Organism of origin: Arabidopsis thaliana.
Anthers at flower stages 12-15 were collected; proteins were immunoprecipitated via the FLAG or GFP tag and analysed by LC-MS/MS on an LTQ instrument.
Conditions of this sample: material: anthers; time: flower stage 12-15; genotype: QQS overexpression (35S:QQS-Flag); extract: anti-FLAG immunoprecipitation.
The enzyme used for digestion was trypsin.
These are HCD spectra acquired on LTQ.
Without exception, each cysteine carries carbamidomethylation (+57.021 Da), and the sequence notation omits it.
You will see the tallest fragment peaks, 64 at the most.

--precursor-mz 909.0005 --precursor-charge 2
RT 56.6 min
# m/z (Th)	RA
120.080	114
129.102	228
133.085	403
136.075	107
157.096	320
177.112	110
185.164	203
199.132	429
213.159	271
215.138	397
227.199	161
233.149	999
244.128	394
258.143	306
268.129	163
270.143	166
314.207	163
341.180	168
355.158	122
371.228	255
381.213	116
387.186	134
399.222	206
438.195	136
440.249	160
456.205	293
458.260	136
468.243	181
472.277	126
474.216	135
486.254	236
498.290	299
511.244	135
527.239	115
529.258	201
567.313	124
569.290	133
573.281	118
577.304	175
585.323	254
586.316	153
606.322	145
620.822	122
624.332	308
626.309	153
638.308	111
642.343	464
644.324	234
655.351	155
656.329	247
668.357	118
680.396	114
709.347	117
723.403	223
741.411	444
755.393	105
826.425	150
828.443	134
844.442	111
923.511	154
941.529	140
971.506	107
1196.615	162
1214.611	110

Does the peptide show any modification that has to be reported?
Modifications to report: none.

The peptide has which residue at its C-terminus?
That is threonine (T).

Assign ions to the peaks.
233.15 is y2; 157.10 is b2; 244.13 is b3; 341.18 is b4; 529.26 is b6; 642.34 is b7; 741.41 is b8; 828.44 is b9; 941.53 is b10; 1214.61 is b13; 215.14 is y2-18; 314.21 is y3-18; 472.28 is y5-18; 511.24 is b6-18; 624.33 is b7-18; 723.40 is b8-18; 923.51 is b10-18; 1196.62 is b13-18; 129.10 is a2; 258.14 is int. SAV; 371.23 is int. VSIA; 387.19 is int. SIAD; 399.22 is int. PSTI; 498.29 is int. PSTIV; 585.32 is int. PSTIVS

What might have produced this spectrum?
GVSPSTIVSIADSISAVLT
Confidence: 99%
Runners-up: n/a

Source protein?
Probable chalcone--flavanone isomerase 3 (CHI3, Q8VZW3), residues 191 to 209 (other genes whose proteins hold it: 2).

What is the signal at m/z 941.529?
The signal at m/z 941.529 is annotated b10: the first 10 residues (GVSPSTIVSI), charge 1+.

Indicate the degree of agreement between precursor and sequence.
Theoretical m/z = 908.9988, thus error = +1.9 ppm.

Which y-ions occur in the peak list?
y2.